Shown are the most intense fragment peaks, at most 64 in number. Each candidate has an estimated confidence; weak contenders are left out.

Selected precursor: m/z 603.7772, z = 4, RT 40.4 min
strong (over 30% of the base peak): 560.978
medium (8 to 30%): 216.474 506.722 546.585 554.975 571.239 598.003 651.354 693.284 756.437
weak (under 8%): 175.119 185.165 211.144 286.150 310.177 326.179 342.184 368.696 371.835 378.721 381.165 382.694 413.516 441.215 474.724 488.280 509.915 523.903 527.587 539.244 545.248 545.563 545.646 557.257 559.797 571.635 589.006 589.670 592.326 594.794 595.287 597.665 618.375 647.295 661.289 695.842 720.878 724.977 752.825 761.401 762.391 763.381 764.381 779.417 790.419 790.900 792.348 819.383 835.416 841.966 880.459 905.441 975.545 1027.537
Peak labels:
310.177 y2+
326.179 y5++
342.184 internal PLM
381.165 b9+++
413.516 b10+++
441.215 y3+
506.722 b8++
571.239 b9++
651.354 y5+
693.284 b11++
762.391 y6-NH3+
779.417 y6+
880.459 y7+
1027.537 y8+
Match: RRGHNEM(ox)DEPM(ox)FTQPLMYK
Chance of being right: 0.99
Lower-ranked matches: n/a
Formula: C102H158N30O32S3
Monoisotopic mass: 2411.0821 Da
Mass error: -1.0 ppm
Matched intensity: 26%
Backbone bonds with an ion: 9 of 18
Species: Mus musculus
Order not fixed by the main ion series: R1-D8, P15-L16, Y18-K19

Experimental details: The sample was obtained from Mus musculus. Conditions of this sample: strain: NRAS-mutated mouse melanoma cells; material: cultured melanoma cells; medium: HAM F-12 with 10% fetal bovine serum; extract: anti-ARAF immunoprecipitation, on-bead tryptic digest. Protease for the digest: trypsin. The peptide ions were fragmented by HCD; the mass spectrometer was Q Exactive HF-X.